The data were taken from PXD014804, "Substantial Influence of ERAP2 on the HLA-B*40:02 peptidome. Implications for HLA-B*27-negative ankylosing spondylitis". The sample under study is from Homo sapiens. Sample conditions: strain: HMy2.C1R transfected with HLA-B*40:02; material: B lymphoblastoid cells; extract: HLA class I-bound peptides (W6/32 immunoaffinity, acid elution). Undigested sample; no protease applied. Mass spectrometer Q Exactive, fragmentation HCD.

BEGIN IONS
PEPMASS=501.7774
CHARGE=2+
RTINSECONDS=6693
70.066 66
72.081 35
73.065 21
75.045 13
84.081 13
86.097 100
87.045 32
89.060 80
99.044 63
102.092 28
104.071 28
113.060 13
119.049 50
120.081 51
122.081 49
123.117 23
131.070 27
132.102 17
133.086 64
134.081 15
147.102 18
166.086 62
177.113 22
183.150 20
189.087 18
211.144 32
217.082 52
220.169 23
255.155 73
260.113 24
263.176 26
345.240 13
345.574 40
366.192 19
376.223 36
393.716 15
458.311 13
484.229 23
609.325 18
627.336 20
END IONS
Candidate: SELPSLPLF 0.90
Formula: C48H75N9O14
Theoretical neutral mass: 1001.5433 Da
Error: -3.1 ppm
Explained intensity: 31%
Species: Homo sapiens
Measured neutral mass: 1001.540 Da
Order not shown by the fragments: S1-E2, L3-L6, P7-L8
Labelled peaks: imm P 70.066, imm L/I 86.097, imm F 120.081, y1 166.086, a2 189.087, b2 217.082, y3 376.223, b6-H2O 609.325, b6 627.336